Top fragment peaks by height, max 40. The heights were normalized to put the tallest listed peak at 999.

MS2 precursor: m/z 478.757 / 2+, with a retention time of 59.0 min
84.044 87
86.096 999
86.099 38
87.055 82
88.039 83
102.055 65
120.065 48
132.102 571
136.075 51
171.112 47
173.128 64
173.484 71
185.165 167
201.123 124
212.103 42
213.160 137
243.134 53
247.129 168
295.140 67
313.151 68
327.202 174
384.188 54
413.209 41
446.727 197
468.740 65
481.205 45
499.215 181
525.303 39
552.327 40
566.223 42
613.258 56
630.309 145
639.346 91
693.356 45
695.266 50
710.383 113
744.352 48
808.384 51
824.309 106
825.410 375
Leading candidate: VLNPTNADI (99%)
Mods: none; Molecular formula: C41H69N11O15; Theoretical neutral mass: 955.4975 Da; Backbone bonds with an ion: 6 of 8; Protein: Inositol 1,4,5-trisphosphate-gated calcium channel ITPR1 (ITPR1, Q14643); Location: 656-664; Organism: Homo sapiens
Marked peaks: 86.096 [imm L/I] | 132.102 [y1] | 825.410 [b8] | 499.215 [int. PTNAD] | 327.202 [b3] | 247.129 [y2] | 185.165 [a2] | 630.309 [y6] | 213.160 [b2] | 710.383 [b7] | 639.346 [b6] | 88.039 [imm D] | 87.055 [imm N] | 313.151 [int. NPT] | 295.140 [int. NPT-18] | 384.188 [int. PTNA] | 808.384 [b8-17] | 744.352 [y7] | 693.356 [b7-17] | 212.103 [int. NP] | 525.303 [b5]

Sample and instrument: The sample was prepared from Homo sapiens. Sample conditions: run type: fraction series; strain: SK-N-MC expressing HLA-A*02:01; material: cells; health: Ewing sarcoma; treatment: interferon gamma; dose: 100 IU/mL; time: 24 h; extract: HLA class I peptides (bb7.2 immunoprecipitation); fraction: 5. Protease treatment was omitted before the peptides were measured. Acquisition: HCD on Orbitrap Fusion.